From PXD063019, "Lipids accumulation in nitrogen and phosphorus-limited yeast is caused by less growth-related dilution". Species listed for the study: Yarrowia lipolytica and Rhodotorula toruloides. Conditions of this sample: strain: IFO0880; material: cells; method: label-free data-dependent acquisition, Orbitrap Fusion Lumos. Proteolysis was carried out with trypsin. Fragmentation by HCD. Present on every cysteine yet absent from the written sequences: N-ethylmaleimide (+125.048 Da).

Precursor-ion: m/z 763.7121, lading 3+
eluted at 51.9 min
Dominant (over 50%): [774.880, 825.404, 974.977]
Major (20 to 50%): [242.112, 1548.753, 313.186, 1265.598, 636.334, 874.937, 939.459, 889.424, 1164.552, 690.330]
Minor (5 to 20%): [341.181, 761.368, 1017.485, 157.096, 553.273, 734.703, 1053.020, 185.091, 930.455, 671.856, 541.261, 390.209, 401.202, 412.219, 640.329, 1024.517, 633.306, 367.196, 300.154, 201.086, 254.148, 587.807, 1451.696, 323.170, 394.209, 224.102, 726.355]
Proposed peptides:
#1 SPGVAEVTPSVTFQQAHYQSR - 99%
Calculated monoisotopic mass: 2288.1186 Da | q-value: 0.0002 | Neutral mass: 2288.114 Da
Identified fragments: a2+ (157.096), b2+ (185.091), int AE (201.086), b3-H2O+ (224.102), b3+ (242.112), int PGV (254.148), int VAE (300.154), a4+ (313.186), b4-H2O+ (323.170), b4+ (341.181), y3+ (390.209), b5-H2O+ (394.209), int AEVT (401.202), b5+ (412.219), b6+ (541.261), y4+ (553.273), y10++ (633.306), b7+ (640.329), y5+ (690.330), y12++ (726.355), y20+++ (734.703), y6+ (761.368), y13++ (774.880), y14++ (825.404), y15++ (874.937), y7+ (889.424), y16-H2O++ (930.455), y16++ (939.459), y17++ (974.977), y8+ (1017.485), y19++ (1053.020), y9+ (1164.552), y10+ (1265.598), y12+ (1451.696), y13+ (1548.753)